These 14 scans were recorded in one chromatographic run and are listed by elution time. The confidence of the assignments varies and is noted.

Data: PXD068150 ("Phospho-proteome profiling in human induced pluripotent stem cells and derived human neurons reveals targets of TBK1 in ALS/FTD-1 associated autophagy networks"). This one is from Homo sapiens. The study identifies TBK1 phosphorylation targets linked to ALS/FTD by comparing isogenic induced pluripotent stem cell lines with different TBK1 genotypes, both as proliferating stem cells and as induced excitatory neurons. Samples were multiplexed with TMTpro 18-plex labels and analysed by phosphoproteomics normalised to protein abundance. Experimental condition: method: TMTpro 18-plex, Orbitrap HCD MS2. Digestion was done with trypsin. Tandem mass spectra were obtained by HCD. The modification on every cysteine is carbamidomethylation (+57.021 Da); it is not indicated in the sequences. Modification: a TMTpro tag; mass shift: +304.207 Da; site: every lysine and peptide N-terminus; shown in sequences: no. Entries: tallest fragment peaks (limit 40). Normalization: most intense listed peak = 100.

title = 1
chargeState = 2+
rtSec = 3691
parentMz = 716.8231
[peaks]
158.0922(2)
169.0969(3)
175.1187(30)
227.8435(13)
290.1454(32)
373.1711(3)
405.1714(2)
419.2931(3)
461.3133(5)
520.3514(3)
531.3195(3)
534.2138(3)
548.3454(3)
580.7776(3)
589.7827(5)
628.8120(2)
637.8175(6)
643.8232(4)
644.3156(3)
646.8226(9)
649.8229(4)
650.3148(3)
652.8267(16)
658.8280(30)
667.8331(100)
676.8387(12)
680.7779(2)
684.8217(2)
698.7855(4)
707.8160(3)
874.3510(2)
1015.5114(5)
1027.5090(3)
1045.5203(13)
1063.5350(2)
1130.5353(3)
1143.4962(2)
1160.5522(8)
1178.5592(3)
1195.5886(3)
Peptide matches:
  RSPS[Phospho]SEDDR [50%]
  RSPSS[Phospho]EDDR [50%]
Positional isomers that this scan does not fully resolve.
Measured neutral mass: 1431.632 Da
Peak annotations, assuming the first: {"y1": 175.1187, "y2": 290.1454, "y3": 405.1714, "y4": 534.2138, "b1": 461.3133, "b2": 548.3454, "b7": 1143.4962, "y1-NH3": 158.0922, "y8-H3PO4": 874.3510, "b2-NH3": 531.3195, "b7-H3PO4": 1045.5203, "b8-H3PO4": 1160.5522, "b8-H3PO4++": 580.7776, "a2": 520.3514, "p-H3PO4++": 667.8331, "p-H2O++": 707.8160}

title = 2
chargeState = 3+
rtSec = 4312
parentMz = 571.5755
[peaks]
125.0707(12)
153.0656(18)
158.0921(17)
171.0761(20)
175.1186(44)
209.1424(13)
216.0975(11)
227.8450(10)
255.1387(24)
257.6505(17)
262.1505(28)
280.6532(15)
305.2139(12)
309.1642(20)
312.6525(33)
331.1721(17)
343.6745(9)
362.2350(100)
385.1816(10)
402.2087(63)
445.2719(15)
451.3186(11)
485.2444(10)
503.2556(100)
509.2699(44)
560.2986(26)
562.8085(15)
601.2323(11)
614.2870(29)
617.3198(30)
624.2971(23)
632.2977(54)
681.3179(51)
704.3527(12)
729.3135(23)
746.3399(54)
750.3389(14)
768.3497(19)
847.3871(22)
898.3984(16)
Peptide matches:
  GM[Oxidation]DGSTNETAS[Phospho]SR [85%]
  GM[Oxidation]DGSTNETASS[Phospho]R [15%]
Positional isomers that this scan does not fully resolve.
Share of listed intensity explained: 72%
Measured neutral mass: 1711.705 Da
Peak annotations, assuming the first: {"y1": 175.1186, "y2": 262.1505, "y5": 601.2323, "b1": 362.2350, "b2": 509.2699, "b3": 624.2971, "b4": 681.3179, "b5": 768.3497, "y1-NH3": 158.0921, "y3-H3PO4": 331.1721, "y4-H3PO4": 402.2087, "y5-H3PO4": 503.2556, "y6-H3PO4": 632.2977, "y7-H3PO4": 746.3399, "y8-H3PO4": 847.3871, "b2-CH4SO": 445.2719, "b3-CH4SO": 560.2986, "b4-CH4SO": 617.3198, "b5-CH4SO": 704.3527, "b5-H2O": 750.3389, "internal TN": 216.0975, "whole tag": 305.2139}

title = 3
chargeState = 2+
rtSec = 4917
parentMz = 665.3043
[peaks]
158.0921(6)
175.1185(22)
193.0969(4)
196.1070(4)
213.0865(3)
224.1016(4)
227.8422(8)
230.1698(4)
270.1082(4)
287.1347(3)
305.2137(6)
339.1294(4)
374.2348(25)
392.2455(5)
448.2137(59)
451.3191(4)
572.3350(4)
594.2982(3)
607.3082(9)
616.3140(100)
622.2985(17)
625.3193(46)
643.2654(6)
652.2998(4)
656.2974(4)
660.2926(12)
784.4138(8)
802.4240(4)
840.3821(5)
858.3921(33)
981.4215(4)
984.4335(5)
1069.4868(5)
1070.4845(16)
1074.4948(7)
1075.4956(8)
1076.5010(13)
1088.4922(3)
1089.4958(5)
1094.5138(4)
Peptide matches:
  S[Phospho]PTPDGSER [95%]
Share of listed intensity explained: 57%
Measured neutral mass: 1328.594 Da
Peak annotations: {"y1": 175.1185, "y4": 448.2137, "y6": 660.2926, "y8": 858.3921, "y1-NH3": 158.0921, "y2-NH3": 287.1347, "y6-NH3": 643.2654, "y8-H2O": 840.3821, "b3-H3PO4": 572.3350, "b3-H2O": 652.2998, "b5-H3PO4": 784.4138, "p-H3PO4++": 616.3140, "p-H2O++": 656.2974, "internal PD": 213.0865, "internal PDG": 270.1082, "whole tag": 305.2137}

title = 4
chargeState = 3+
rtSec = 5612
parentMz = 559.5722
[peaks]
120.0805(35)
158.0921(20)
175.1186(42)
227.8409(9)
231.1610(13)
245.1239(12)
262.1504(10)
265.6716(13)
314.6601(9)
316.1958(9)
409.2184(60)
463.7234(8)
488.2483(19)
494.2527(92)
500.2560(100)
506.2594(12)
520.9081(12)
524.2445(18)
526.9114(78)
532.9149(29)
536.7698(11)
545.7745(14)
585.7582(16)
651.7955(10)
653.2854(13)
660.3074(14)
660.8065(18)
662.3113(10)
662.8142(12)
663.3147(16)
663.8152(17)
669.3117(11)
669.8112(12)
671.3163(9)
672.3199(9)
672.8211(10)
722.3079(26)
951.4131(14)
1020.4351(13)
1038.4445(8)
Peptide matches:
  RS[Phospho]TQS[Phospho]EDFSR [98%]
Share of listed intensity explained: 46%
Measured neutral mass: 1675.695 Da
Peak annotations: {"y1": 175.1186, "y2": 262.1504, "y3": 409.2184, "y4": 524.2445, "y5": 653.2854, "b1++": 231.1610, "b2++": 314.6601, "y1-NH3": 158.0921, "y2-NH3": 245.1239, "y6-H3PO4": 722.3079, "y8-H3PO4": 951.4131, "b2-H3PO4++": 265.6716, "b3-H3PO4++": 316.1958, "b5-H3PO4++": 463.7234, "b7-H3PO4++": 585.7582, "p-H3PO4+++": 526.9114, "Imm-F": 120.0805}

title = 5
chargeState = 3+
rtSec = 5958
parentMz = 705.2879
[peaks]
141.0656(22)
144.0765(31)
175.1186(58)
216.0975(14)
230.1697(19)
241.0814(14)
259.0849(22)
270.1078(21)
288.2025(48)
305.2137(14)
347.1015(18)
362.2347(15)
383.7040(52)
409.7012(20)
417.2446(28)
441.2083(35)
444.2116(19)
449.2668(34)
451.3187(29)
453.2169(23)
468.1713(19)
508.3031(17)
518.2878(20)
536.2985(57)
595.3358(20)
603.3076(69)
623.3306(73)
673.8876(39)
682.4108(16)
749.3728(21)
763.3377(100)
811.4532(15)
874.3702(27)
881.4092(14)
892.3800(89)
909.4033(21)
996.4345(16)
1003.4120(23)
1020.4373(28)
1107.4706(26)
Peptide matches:
  GSSSGS[Phospho]CSQECGEELR [90%]
  GSSS[Phospho]GSCSQECGEELR [5%]
Positional isomers that this scan does not fully resolve.
Share of listed intensity explained: 67%
Measured neutral mass: 2112.842 Da
Peak annotations, assuming the first: {"y1": 175.1186, "y2": 288.2025, "y3": 417.2446, "y5": 603.3076, "y6": 763.3377, "y7": 892.3800, "y8": 1020.4373, "y9": 1107.4706, "b1": 362.2347, "b2": 449.2668, "b3": 536.2985, "b4": 623.3306, "y7-H2O": 874.3702, "y8-NH3": 1003.4120, "b3-H2O": 518.2878, "b6-H3PO4": 749.3728, "b7-H3PO4": 909.4033, "b8-H3PO4": 996.4345, "a3": 508.3031, "a4": 595.3358, "internal SQ": 216.0975, "internal ECG": 347.1015, "whole tag": 305.2137}

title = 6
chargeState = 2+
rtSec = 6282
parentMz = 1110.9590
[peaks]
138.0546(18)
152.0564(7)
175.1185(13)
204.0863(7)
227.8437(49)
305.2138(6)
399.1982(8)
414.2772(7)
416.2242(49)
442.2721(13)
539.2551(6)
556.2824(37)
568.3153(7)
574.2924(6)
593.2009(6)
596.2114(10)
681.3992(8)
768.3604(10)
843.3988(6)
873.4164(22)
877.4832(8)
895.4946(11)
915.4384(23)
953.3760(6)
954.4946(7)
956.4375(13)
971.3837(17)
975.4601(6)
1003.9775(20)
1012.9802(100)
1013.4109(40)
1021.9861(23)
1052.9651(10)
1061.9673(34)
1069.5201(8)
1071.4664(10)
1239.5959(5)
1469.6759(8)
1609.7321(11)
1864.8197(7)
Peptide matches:
  HGS[Phospho]LSADDSTPDAS[Phospho]PGSR [65%]
  HGSLS[Phospho]ADDSTPDAS[Phospho]PGSR [35%]
Positional isomers that this scan does not fully resolve.
Measured neutral mass: 2219.903 Da
Peak annotations, assuming the first: {"y1": 175.1185, "y4": 416.2242, "b1": 442.2721, "y4-NH3": 399.1982, "y6-H3PO4": 556.2824, "y8-H3PO4": 768.3604, "y10-H3PO4": 956.4375, "y11-H3PO4": 1071.4664, "b3-H3PO4": 568.3153, "b4-H3PO4": 681.3992, "b7-H3PO4": 954.4946, "b8-H3PO4": 1069.5201, "b12-H3PO4": 1469.6759, "b16-H2O++": 971.3837, "a1": 414.2772, "p-H3PO4++": 1061.9673, "whole tag": 305.2138}

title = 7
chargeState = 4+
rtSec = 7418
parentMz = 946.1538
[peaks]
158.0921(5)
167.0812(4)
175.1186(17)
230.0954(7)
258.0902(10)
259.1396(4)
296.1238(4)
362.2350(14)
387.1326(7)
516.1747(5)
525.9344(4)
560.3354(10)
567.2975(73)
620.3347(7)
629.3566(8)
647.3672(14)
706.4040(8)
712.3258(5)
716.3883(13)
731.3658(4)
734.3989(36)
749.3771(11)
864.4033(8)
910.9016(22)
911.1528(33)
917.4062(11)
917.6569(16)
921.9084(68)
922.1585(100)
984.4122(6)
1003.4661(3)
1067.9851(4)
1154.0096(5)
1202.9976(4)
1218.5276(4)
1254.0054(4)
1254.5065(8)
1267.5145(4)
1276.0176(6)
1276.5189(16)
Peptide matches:
  GPTSSPCEEEGDEGEEDRT[Phospho]SDLRDEASSVTR [40%]
  GPTSSPCEEEGDEGEEDRTS[Phospho]DLRDEASSVTR [35%]
  GPTSS[Phospho]PCEEEGDEGEEDRTSDLRDEASSVTR [10%]
Positional isomers that this scan does not fully resolve.
Measured neutral mass: 3780.586 Da
Peak annotations, assuming the first: {"y1": 175.1186, "y6": 620.3347, "y7": 749.3771, "y8": 864.4033, "y10++": 567.2975, "b1": 362.2350, "b3": 560.3354, "b4": 647.3672, "b5": 734.3989, "y1-NH3": 158.0921, "y2-NH3": 259.1396, "y7-H2O": 731.3658, "b4-H2O": 629.3566, "b5-H2O": 716.3883, "b21-H3PO4++": 1276.0176, "a5": 706.4040, "internal PC-CO": 230.0954, "internal PC": 258.0902, "internal PCE": 387.1326, "internal PCEE": 516.1747, "b21-H3PO4++ iso1": 1276.5189}

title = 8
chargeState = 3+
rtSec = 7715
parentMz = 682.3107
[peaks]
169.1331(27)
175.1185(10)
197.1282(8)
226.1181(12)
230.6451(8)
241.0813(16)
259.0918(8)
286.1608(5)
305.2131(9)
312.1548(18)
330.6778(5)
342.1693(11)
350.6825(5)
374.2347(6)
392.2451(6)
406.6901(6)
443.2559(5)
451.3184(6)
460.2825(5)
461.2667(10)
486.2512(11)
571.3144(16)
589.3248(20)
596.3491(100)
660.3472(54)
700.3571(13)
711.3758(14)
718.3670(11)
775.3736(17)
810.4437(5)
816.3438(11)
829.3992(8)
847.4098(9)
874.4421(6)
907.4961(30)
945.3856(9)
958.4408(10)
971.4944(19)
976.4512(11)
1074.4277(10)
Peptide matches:
  SS[Phospho]QEEEPVDPQLM[Oxidation]R [95%]
  S[Phospho]SQEEEPVDPQLM[Oxidation]R [5%]
Positional isomers that this scan does not fully resolve.
Share of listed intensity explained: 69%
Measured neutral mass: 2043.910 Da
Peak annotations, assuming the first: {"y1": 175.1185, "y5": 660.3472, "y5++": 330.6778, "y6": 775.3736, "y7": 874.4421, "y8": 971.4944, "y8++": 486.2512, "b1": 392.2451, "b4": 816.3438, "b5": 945.3856, "b6": 1074.4277, "y5-CH4SO": 596.3491, "y6-CH4SO": 711.3758, "y7-CH4SO": 810.4437, "y8-CH4SO": 907.4961, "b2-H3PO4": 461.2667, "b3-H3PO4": 589.3248, "b4-H3PO4": 718.3670, "b5-H3PO4": 847.4098, "b6-H3PO4": 976.4512, "internal PVD": 312.1548, "whole tag": 305.2131}

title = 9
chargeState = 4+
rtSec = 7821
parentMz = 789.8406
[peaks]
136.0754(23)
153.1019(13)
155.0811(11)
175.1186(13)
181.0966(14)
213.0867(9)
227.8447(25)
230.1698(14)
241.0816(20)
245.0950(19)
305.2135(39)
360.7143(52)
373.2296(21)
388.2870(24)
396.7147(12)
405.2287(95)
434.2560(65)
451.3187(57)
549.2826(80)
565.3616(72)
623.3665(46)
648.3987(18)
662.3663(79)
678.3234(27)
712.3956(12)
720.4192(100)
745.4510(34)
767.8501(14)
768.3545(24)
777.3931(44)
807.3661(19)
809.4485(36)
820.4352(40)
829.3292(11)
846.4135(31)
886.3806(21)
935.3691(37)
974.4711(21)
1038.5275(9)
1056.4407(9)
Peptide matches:
  EEDEPEERS[Phospho]GDET[Phospho]PGSEVPGDK [85%]
  none of these [15%]
Share of listed intensity explained: 35%
Measured neutral mass: 3155.333 Da
Peak annotations: {"y1": 451.3187, "y3": 623.3665, "y4": 720.4192, "y4++": 360.7143, "b1": 434.2560, "b3": 678.3234, "b4": 807.3661, "b11++": 829.3292, "b13-H3PO4++": 935.3691, "whole tag": 305.2135}

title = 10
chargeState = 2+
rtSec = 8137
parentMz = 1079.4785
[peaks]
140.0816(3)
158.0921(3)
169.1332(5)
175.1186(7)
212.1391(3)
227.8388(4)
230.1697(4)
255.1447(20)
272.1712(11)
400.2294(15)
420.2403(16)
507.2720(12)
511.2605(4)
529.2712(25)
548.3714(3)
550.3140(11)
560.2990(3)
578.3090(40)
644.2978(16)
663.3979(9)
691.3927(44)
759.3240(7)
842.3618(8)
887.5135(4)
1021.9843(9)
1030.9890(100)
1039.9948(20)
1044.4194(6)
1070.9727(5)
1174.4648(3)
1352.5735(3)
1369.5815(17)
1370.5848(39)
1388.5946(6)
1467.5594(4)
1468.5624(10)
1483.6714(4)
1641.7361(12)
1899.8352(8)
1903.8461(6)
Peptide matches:
  DSAIPVESDT[Phospho]DDEGAPR [80%]
  DSAIPVES[Phospho]DTDDEGAPR [20%]
Positional isomers that this scan does not fully resolve.
Measured neutral mass: 2156.942 Da
Peak annotations, assuming the first: {"y1": 175.1186, "y2": 272.1712, "y4": 400.2294, "y5": 529.2712, "y6": 644.2978, "y7": 759.3240, "y13": 1467.5594, "b1": 420.2403, "b2": 507.2720, "b3": 578.3090, "b4": 691.3927, "b6": 887.5135, "y1-NH3": 158.0921, "y2-NH3": 255.1447, "y5-H2O": 511.2605, "y8-H3PO4": 842.3618, "y10-H3PO4": 1044.4194, "y13-H3PO4": 1369.5815, "b3-H2O": 560.2990, "a3": 550.3140, "a4": 663.3979, "p-NH3++": 1070.9727}

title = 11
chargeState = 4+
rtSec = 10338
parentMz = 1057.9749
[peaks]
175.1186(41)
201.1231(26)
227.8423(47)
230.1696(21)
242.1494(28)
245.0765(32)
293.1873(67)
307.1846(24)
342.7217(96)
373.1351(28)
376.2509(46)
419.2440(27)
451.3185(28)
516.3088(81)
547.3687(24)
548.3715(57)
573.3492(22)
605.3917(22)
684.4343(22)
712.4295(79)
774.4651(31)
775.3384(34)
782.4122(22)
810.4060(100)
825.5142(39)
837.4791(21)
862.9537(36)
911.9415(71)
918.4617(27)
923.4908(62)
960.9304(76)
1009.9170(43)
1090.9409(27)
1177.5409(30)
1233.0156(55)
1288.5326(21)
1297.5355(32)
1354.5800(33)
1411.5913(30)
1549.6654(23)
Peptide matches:
  AAS[Phospho]PVLQEDIDIEGVQSEGQDNGAEDSGDTEDELRR [90%]
Share of listed intensity explained: 40%
Measured neutral mass: 4227.870 Da
Peak annotations: {"y1": 175.1186, "y4": 573.3492, "y7": 918.4617, "y10": 1177.5409, "y14": 1549.6654, "y14++": 775.3384, "b1": 376.2509, "b5": 810.4060, "b6": 923.4908, "y24-NH3++": 1288.5326, "b3-H3PO4": 516.3088, "b5-H3PO4": 712.4295, "b6-H3PO4": 825.5142, "a5": 782.4122, "internal QED": 373.1351}

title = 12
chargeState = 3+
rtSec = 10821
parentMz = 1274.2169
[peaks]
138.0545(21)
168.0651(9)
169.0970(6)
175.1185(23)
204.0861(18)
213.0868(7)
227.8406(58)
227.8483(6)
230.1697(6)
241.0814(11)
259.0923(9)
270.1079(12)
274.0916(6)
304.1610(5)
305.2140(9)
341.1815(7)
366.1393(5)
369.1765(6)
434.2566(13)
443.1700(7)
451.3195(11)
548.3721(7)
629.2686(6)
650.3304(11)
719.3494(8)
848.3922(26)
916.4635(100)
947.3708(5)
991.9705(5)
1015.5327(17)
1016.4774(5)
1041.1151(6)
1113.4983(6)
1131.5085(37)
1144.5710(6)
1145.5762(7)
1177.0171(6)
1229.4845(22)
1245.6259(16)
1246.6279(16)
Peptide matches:
  ESES[Phospho]EPADPGDVEEEEM[Oxidation]DSITEVPANCSVLR [85%]
  none of these [15%]
Share of listed intensity explained: 67%
Measured neutral mass: 3819.629 Da
Peak annotations: {"y1": 175.1185, "y8": 916.4635, "y9": 1015.5327, "y10": 1144.5710, "y11": 1245.6259, "b1": 434.2566, "b3": 650.3304, "b8": 1229.4845, "b4-H3PO4": 719.3494, "b5-H3PO4": 848.3922, "b7-H3PO4": 1016.4774, "b8-H3PO4": 1131.5085, "internal PA": 169.0970, "internal DP": 213.0868, "internal EE-H2O": 241.0814, "internal EE": 259.0923, "internal DPG": 270.1079, "internal PGDV": 369.1765, "internal PANC": 443.1700, "internal PANCSV": 629.2686, "whole tag": 305.2140, "y10 iso1": 1145.5762, "y11 iso1": 1246.6279}

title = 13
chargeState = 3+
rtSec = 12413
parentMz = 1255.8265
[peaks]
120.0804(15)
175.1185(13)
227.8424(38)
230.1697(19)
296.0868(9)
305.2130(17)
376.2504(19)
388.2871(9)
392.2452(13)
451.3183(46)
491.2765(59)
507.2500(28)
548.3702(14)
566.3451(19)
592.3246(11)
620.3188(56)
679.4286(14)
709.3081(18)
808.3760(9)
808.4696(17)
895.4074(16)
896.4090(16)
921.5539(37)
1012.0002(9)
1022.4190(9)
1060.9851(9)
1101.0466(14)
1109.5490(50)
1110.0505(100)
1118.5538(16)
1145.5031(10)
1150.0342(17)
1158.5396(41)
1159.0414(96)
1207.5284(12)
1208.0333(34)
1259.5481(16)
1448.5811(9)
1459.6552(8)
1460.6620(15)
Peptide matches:
  SS[Phospho]SEDDDLDVES[Phospho]DFDDASINSYSVSDGSTSR [35%]
  SSS[Phospho]EDDDLDVES[Phospho]DFDDASINSYSVSDGSTSR [35%]
  SS[Phospho]S[Phospho]EDDDLDVESDFDDASINSYSVSDGSTSR [5%]
  none of these [25%]
Positional isomers that this scan does not fully resolve.
Measured neutral mass: 3764.458 Da
Peak annotations, assuming the first: {"y1": 175.1185, "y5": 507.2500, "y7": 709.3081, "y8": 808.3760, "y9": 895.4074, "y11": 1145.5031, "y12": 1259.5481, "y14": 1459.6552, "b1": 392.2452, "b7-H3PO4": 1022.4190, "Imm-F": 120.0804, "whole tag": 305.2130, "y9 iso1": 896.4090}

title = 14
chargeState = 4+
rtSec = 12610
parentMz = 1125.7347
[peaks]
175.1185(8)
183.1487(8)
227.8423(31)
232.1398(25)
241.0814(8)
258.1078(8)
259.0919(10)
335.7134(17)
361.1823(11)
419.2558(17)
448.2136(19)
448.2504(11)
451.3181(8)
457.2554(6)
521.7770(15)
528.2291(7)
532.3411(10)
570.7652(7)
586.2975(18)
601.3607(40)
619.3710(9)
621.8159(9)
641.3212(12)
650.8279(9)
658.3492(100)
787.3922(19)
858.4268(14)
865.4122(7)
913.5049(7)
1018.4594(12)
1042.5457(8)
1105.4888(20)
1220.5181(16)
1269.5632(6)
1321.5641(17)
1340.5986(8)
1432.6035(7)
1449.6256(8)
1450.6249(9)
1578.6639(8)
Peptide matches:
  NLS[Phospho]PSQEEAGLEDGVSGEIS[Phospho]DTELEQTDSCAEPLSEGR [30%]
  NLS[Phospho]PSQEEAGLEDGVS[Phospho]GEISDTELEQTDSCAEPLSEGR [30%]
  NLS[Phospho]PSQEEAGLEDGVSGEISDT[Phospho]ELEQTDSCAEPLSEGR [15%]
  NLSPS[Phospho]QEEAGLEDGVSGEIS[Phospho]DTELEQTDSCAEPLSEGR [10%]
  none of these [15%]
Positional isomers that this scan does not fully resolve.
Measured neutral mass: 4498.910 Da
Peak annotations, assuming the first: {"y1": 175.1185, "y2": 232.1398, "y3": 361.1823, "y4": 448.2136, "y6": 658.3492, "y7": 787.3922, "y8": 858.4268, "y9": 1018.4594, "y10": 1105.4888, "y11": 1220.5181, "y12": 1321.5641, "y13": 1449.6256, "y14": 1578.6639, "b1": 419.2558, "b2": 532.3411, "b8": 1269.5632, "b9": 1340.5986, "y6-NH3": 641.3212, "y13-NH3": 1432.6035, "b3-H3PO4": 601.3607, "b5-H2O": 865.4122, "b6-H3PO4": 913.5049, "b7-H3PO4": 1042.5457, "internal EE-H2O": 241.0814, "internal QE": 258.1078, "internal EE": 259.0919, "y13 iso1": 1450.6249}